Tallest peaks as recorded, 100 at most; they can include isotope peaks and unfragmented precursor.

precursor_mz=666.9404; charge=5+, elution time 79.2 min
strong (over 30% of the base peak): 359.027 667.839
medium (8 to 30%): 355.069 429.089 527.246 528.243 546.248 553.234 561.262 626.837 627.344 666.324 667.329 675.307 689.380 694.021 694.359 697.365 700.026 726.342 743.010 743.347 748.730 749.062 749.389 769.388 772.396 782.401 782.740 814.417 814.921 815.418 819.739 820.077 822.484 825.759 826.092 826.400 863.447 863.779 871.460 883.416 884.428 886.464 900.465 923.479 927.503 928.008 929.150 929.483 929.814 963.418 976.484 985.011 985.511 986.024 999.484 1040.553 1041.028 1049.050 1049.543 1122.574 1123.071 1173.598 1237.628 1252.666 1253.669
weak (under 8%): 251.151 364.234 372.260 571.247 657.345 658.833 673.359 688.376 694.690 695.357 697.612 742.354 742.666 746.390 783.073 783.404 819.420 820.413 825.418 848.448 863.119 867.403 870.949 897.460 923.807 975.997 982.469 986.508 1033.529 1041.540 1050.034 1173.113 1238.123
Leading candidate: VGSSSQPTLETFQDLLHTHPDAFYLARTAK
ID confidence: near certain
Mods: none | Formula: C149H228N40O47 | Calculated monoisotopic mass: 3329.6681 Da | Precursor error: -0.7 ppm | Matched intensity: 40% | Bond coverage: 12 of 29 | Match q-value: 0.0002 | Precursor neutral mass: 3329.666 Da | Order not shown by the fragments: V1-Q6, P7-T8, H17-H19, P20-F23, Y24-K30
Ion assignments:
* 929.483 = y(24)³⁺ M+1
* 782.740 = y(20)³⁺ M+1
* 626.837 = y(11)²⁺
* 1252.666 = y(11)
* 929.814 = y(24)³⁺ M+2
* 1040.553 = y(18)-NH3²⁺
* 814.417 = y(14)²⁺
* 863.447 = y(22)³⁺ M+1
* 929.150 = y(24)³⁺
* 985.511 = y(17)²⁺ M+1
* 814.921 = y(14)²⁺ M+1
* 1049.543 = y(18)²⁺ M+1
* 749.062 = y(19)³⁺ M+1
* 985.011 = y(17)²⁺
* 826.092 = y(21)³⁺ M+2
* 1253.669 = y(11) M+1
* 1237.628 = y(21)²⁺
* 927.503 = y(16)²⁺
* 825.759 = y(21)³⁺ M+1
* 748.730 = y(19)³⁺
* 782.401 = y(20)³⁺
* 726.342 = b(8)-H2O
* 546.248 = b(6)
* 1123.071 = y(19)²⁺ M+1
* 528.243 = b(6)-H2O
* 1049.050 = y(18)²⁺
* 822.484 = y(7)
* 863.779 = y(22)³⁺ M+2
* 1122.574 = y(19)²⁺
* 928.008 = y(16)²⁺ M+1
* 976.484 = y(17)-NH3²⁺
* 815.418 = y(14)²⁺ M+2
* 825.418 = y(21)³⁺
* 1173.113 = y(20)²⁺
* 870.949 = y(15)²⁺
* 975.997 = y(17)-H2O²⁺
* 783.073 = y(20)³⁺ M+2
* 1238.123 = y(21)²⁺ M+1
* 783.404 = y(20)³⁺ M+3
* 863.119 = y(22)³⁺
* 364.234 = internal-LLH

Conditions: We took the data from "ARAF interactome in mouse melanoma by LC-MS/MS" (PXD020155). Taxon: Mus musculus. Sample conditions: strain: NRAS-mutated mouse melanoma cells; material: cultured melanoma cells; medium: HAM F-12 with 10% fetal bovine serum; extract: anti-ARAF immunoprecipitation, on-bead tryptic digest. For digestion, trypsin was used. Spectra were recorded on Q Exactive HF-X using HCD fragmentation.